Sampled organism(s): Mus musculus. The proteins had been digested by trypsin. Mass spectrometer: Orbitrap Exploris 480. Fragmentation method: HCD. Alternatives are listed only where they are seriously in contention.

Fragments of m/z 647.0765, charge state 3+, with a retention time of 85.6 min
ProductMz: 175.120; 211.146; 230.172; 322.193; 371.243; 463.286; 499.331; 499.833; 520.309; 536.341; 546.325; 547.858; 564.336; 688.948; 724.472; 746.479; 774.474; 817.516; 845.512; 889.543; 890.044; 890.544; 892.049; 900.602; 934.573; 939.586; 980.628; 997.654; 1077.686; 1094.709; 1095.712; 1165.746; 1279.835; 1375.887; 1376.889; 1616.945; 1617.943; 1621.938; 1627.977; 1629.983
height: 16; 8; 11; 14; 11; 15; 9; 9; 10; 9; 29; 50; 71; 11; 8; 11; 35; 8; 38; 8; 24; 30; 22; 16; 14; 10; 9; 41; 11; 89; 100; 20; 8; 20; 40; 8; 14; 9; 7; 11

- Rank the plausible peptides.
  [TMTpro]-GTTPLAPPPK[TMTpro]PVR
Conf.: 99%

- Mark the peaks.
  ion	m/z
y1	175.120
int PL	211.146
y3	371.243
b2	463.286
y6²⁺	499.331
y6²⁺ iso1	499.833
a3	536.341
b3-H2O	546.325
y7²⁺	547.858
b3	564.336
int PPPK[TMTpro]	724.472
a5	746.479
b5	774.474
a6	817.516
b6	845.512
y5	900.602
y6-NH3	980.628
y6	997.654
y7-NH3	1077.686
y7	1094.709
y7 iso1	1095.712
y8	1165.746
y10	1375.887

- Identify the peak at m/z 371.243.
  The peak at m/z 371.243 comes from y3, that is, the last 3 residues (PVR), charge 1+.